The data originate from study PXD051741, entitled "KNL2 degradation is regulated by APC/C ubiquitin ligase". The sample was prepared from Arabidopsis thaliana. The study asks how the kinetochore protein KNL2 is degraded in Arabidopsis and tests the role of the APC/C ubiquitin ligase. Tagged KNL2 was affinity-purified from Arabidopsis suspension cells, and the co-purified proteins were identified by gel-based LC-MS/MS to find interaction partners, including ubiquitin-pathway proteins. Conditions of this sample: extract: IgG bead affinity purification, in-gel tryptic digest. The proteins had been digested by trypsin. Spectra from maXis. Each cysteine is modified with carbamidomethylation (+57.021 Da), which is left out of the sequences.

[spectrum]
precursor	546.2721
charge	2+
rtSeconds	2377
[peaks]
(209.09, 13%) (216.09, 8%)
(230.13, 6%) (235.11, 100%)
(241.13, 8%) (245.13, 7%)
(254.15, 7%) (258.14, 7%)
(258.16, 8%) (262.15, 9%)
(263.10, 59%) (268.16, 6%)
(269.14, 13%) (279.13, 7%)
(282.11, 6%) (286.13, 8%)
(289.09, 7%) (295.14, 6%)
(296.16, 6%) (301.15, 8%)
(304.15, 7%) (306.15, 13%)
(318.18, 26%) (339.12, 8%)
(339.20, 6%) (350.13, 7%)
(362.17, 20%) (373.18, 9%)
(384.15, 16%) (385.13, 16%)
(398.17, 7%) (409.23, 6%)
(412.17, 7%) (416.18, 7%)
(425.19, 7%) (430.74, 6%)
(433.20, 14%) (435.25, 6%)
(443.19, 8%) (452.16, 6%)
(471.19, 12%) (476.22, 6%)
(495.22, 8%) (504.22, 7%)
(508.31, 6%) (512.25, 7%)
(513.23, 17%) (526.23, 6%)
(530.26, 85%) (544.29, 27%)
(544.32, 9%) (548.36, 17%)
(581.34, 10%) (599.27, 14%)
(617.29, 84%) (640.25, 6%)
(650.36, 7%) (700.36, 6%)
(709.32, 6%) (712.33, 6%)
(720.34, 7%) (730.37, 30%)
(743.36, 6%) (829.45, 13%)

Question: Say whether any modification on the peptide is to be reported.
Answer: No reportable modification.

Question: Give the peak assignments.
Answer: 235.11 = a2, 263.10 = b2, 301.15 = y3-NH3, 318.18 = y3, 362.17 = b3, 384.15 = PDGN internal, 416.18 = y4-NH3, 433.20 = y4, 512.25 = y5-H2O, 513.23 = y5-NH3, 530.26 = y5, 617.29 = y6, 730.37 = y7, 829.45 = y8

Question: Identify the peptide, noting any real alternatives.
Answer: DFVISPDGNK, confident

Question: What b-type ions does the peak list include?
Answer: b2 and b3.

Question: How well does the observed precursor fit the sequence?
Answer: Calculated m/z: 546.2720; error: +0.1 ppm.

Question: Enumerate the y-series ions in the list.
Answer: y3, y4, y5, y6, y7 and y8.

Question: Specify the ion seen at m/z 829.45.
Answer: It is y8 at m/z 829.45: the last 8 residues (VISPDGNK), charge 1+.